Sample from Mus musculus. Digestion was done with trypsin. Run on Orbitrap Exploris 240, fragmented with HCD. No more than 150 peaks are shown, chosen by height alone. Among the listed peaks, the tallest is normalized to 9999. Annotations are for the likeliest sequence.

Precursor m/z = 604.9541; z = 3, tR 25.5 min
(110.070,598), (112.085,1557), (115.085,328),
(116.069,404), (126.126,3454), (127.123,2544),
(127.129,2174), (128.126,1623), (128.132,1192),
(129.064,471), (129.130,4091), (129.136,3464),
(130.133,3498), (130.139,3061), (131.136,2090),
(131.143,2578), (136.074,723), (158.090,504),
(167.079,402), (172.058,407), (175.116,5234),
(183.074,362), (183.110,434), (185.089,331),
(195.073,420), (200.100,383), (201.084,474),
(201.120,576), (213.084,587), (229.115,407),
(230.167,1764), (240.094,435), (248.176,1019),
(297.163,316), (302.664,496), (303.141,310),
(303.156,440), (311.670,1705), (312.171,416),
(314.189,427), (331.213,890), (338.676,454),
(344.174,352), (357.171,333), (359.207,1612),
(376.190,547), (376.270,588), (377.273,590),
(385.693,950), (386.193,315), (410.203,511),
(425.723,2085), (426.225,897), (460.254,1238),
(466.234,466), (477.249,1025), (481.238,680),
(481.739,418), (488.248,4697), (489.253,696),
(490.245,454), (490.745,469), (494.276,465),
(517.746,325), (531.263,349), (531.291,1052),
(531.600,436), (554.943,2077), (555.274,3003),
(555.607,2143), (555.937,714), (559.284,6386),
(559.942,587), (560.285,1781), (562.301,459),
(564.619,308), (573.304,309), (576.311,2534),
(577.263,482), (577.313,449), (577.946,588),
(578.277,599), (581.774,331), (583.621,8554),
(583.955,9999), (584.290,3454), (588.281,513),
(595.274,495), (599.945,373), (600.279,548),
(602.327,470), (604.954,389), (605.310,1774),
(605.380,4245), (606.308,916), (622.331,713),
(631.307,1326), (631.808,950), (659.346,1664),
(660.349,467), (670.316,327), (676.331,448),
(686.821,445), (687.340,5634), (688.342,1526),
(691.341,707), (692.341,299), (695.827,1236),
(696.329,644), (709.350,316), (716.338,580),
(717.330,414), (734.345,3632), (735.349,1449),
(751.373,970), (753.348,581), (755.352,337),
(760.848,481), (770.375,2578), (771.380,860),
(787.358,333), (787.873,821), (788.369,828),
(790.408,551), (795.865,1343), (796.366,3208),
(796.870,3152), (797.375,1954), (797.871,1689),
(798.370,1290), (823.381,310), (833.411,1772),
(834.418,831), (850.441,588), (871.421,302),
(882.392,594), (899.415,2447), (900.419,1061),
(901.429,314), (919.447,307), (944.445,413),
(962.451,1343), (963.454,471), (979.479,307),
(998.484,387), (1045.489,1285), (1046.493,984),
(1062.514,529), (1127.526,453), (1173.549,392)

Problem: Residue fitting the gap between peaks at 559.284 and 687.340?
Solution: The gap is 128.056, which matches glutamine (Q), residue mass 128.059.

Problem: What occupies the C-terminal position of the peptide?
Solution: R = arginine.

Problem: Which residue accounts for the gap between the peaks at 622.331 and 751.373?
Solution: Gap 129.042: glutamate (E), residue mass 129.043.

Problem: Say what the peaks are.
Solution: 112.085 is R-NH3 immonium; 126.126 is reporter; 127.123 is reporter; 127.129 is reporter; 128.126 is reporter; 128.132 is reporter; 129.130 is reporter; 129.136 is reporter; 130.133 is reporter; 130.139 is reporter; 131.136 is reporter; 131.143 is reporter; 136.074 is Y immonium; 158.090 is y1-NH3; 175.116 is y1; 183.074 is internal EA-H2O; 200.100 is internal AQ; 201.084 is internal EA; 201.120 is internal EV-CO; 229.115 is internal EV; 230.167 is whole tag; 303.156 is y4-NH3++; 311.670 is y4++; 312.171 is y4++ isotope; 314.189 is y2-NH3; 331.213 is a1; 357.171 is internal VEQ; 359.207 is b1; 376.190 is y5++; 425.723 is y6++; 426.225 is y6++ isotope; 460.254 is a2; 477.249 is y3-NH3; 481.238 is y7-H2O++; 481.739 is y7-H2O++ isotope; 488.248 is b2; 489.253 is b2 isotope; 490.245 is y7++; 490.745 is y7++ isotope; 494.276 is y3; 531.291 is a3; 559.284 is b3; 560.285 is b3 isotope; 577.263 is internal EQYR; 583.621 is prec-CH4SO+++; 583.955 is prec-CH4SO+++ isotope; 584.290 is prec-CH4SO+++ 2nd isotope; 604.954 is prec+++; 622.331 is y4; 659.346 is a4; 660.349 is a4 isotope; 670.316 is b4-NH3; 687.340 is b4; 688.342 is b4 isotope; 734.345 is y5-NH3; 735.349 is y5-NH3 isotope; 751.373 is y5; 770.375 is b5-CH4SO; 771.380 is b5-CH4SO isotope; 833.411 is y6-NH3; 834.418 is y6-NH3 isotope; 850.441 is y6; 899.415 is b6-CH4SO; 900.419 is b6-CH4SO isotope; 901.429 is b6-CH4SO 2nd isotope; 962.451 is y7-NH3; 963.454 is y7-NH3 isotope; 979.479 is y7; 998.484 is b7-CH4SO; 1062.514 is y8-CH4SO; 1127.526 is b8-CH4SO

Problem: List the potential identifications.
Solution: [TMT6plex]-EEAQM[Oxidation]EVEQYRR
Certainty: 0.99
Close rivals: nothing close

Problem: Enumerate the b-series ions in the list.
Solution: b1, b2, b3 and b4.

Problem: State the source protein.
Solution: V-type proton ATPase subunit G 2 (Atp6v1g2, Q9WTT4), residues 38 to 49.

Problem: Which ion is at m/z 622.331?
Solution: For m/z 622.331, the assignment is y4: the last 4 residues (QYRR), charge 1+.

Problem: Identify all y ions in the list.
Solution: y1, y3, y4, y5, y6 and y7.